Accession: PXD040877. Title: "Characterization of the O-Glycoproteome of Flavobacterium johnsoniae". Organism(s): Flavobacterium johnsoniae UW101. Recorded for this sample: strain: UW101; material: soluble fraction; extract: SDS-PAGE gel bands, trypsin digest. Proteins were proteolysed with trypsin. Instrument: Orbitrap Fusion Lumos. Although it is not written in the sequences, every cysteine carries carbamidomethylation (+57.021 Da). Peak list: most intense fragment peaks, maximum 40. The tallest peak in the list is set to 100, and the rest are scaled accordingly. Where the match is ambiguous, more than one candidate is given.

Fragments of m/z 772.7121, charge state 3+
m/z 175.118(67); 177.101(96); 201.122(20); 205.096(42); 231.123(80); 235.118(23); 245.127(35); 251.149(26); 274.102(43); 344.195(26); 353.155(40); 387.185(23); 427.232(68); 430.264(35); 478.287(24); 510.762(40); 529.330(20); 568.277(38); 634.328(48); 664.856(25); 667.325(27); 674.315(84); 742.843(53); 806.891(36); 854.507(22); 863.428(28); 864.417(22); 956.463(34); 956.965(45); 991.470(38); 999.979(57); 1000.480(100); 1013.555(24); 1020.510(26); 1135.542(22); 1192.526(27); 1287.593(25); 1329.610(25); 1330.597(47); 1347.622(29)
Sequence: GFISGEIKHPDDLAENDFRR (very high)
Formula: C101H154N30O33
Neutral mass: 2315.114 Da
Stretches of unproven order: G1-F2, G5-E6, P10-D11, L13-D17, F18-R19
Fragment matches:
y17 2+ iso1 1000.480
a2 177.101
y11 2+ 674.315
y1 175.118
y17 2+ 999.979
y12 2+ 742.843
y11-NH3 1330.597
y16 2+ iso1 956.965
int. SGE 274.102
b2 205.096
y8 2+ 510.762
y9 2+ 568.277
y17-NH3 2+ 991.470
y13 2+ 806.891
y16 2+ 956.463
y11 1347.622
y14 2+ 863.428
y8 1020.510
y11-H2O 1329.610
y3 478.287
int. ISGE 387.185
int. HP 235.118
y9 1135.542
int. IS 201.122